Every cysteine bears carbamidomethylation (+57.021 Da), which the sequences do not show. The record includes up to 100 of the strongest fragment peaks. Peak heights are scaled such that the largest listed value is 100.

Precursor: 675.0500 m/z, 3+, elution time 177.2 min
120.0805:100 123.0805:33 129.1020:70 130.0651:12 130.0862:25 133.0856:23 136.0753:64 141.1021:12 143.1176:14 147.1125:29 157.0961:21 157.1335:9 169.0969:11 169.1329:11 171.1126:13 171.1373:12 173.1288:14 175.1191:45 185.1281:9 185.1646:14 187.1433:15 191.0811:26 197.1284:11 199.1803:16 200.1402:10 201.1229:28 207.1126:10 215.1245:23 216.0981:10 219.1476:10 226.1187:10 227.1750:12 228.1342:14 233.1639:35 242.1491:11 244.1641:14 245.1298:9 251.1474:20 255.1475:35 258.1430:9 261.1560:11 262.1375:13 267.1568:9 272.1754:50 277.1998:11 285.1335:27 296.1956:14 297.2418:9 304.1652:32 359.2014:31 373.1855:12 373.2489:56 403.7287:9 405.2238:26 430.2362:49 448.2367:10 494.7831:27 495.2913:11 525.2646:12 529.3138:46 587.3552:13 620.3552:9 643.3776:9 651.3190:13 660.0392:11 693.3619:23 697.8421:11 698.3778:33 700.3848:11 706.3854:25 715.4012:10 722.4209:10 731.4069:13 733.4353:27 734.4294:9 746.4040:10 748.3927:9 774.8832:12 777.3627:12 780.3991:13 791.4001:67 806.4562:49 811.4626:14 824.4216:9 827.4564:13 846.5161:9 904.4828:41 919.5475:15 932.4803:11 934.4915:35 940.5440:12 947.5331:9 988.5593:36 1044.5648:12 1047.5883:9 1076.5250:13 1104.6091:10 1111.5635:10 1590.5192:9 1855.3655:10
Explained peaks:
m/z 175.12: y1 +R
m/z 359.20: y3 +PS
m/z 430.24: y4 +A
m/z 529.31: y5 +V
m/z 791.40: y7 +DF
m/z 904.48: y8 +L
m/z 1104.61: y10 +SL
m/z 722.42: y13^2 +LLL
m/z 285.13: b2 +FH
m/z 693.36: b6
m/z 806.46: b7 +L
m/z 403.73: b7^2
m/z 919.55: b8 +L
m/z 207.11: y4-NH3^2
m/z 988.56: b9-H2O
m/z 494.78: b9-H2O^2
m/z 120.08: immonium F
Ranking:
#1 FHPTPLLLSLLDFVAPSR, probability 0.99
Chemical formula: C97H151N23O24
Calculated monoisotopic mass: 2022.1302 Da
Precursor mass error: -1.0 ppm
Precursor neutral mass: 2022.128 Da

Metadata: The material is from Homo sapiens. Experimental condition: run type: fraction series; strain: HEK293; material: cells; dose: 1 mg peptide; fraction: 04. Enzymatic digestion was performed using trypsin. For these spectra the fragmentation method was HCD.